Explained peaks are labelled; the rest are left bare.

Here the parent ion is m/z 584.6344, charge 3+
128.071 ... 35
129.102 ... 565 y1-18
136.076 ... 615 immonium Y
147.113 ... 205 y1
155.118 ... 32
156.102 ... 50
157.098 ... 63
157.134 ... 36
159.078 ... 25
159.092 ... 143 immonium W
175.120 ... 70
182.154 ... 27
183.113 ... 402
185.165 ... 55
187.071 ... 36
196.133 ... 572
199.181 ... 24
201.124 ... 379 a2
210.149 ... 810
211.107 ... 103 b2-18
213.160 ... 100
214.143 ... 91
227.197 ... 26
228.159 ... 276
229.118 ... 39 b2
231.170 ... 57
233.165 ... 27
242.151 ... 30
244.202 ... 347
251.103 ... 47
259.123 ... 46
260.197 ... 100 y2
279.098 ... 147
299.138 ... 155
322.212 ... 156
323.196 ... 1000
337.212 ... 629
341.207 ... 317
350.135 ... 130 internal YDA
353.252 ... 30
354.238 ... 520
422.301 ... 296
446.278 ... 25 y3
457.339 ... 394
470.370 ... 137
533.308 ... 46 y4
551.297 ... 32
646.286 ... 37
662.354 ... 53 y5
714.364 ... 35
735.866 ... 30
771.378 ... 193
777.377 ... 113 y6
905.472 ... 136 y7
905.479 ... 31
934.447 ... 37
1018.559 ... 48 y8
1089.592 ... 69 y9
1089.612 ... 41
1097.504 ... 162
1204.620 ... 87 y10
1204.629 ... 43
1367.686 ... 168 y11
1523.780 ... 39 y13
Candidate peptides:
1. EVGVYDALKDESWLK (prob. 0.99)
Elemental formula: C80H122N18O26; Error: +2.1 ppm; Cleavages seen: 12 of 14; Taxon: Canis lupus

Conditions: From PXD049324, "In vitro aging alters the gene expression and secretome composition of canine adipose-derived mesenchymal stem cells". Sample origin: Canis lupus familiaris. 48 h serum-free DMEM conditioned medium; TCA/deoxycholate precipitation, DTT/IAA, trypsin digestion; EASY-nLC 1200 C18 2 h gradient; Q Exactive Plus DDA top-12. Sample details: strain: adipose-derived mesenchymal stem cells; material: secretome (conditioned culture medium); health: healthy donor; medium: serum-free DMEM low glucose, 48 h; extract: TCA/deoxycholate protein precipitation, trypsin digest. The enzyme used for digestion was trypsin. Mass spectrometer used: Q Exactive Plus.